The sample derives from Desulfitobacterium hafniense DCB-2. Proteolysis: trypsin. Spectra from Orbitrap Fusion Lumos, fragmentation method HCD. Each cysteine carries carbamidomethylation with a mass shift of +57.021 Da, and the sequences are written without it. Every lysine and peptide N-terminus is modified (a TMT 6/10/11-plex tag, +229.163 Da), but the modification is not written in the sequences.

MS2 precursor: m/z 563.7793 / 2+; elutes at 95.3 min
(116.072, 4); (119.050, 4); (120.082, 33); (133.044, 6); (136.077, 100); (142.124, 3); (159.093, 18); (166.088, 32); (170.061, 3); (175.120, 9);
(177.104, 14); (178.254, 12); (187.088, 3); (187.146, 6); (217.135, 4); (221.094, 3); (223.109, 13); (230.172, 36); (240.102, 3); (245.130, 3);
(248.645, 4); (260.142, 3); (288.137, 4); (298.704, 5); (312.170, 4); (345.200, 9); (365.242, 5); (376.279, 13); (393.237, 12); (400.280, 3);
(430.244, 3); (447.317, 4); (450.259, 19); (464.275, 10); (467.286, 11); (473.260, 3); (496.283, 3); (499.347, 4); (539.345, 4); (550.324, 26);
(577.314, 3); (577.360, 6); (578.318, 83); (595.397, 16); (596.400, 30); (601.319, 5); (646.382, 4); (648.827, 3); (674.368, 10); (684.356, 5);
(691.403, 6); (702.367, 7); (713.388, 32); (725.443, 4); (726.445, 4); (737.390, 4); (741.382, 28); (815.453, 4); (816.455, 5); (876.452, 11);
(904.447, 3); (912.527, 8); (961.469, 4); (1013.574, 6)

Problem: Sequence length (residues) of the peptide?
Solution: Number of residues: 7.

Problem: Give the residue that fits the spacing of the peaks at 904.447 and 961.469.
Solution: Observed difference: 57.022. Matching residue: glycine (G). Residue mass: 57.021.

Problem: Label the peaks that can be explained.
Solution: 120.082 = immonium F, 136.077 = immonium Y, 166.088 = y1, 221.094 = internal YG, 223.109 = y2, 230.172 = whole tag, 365.242 = a1, 393.237 = b1, 450.259 = b2, 550.324 = a3, 578.318 = b3, 713.388 = a4, 741.382 = b4, 876.452 = a5, 904.447 = b5, 961.469 = b6

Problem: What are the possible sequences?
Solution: YGQYYGF (good)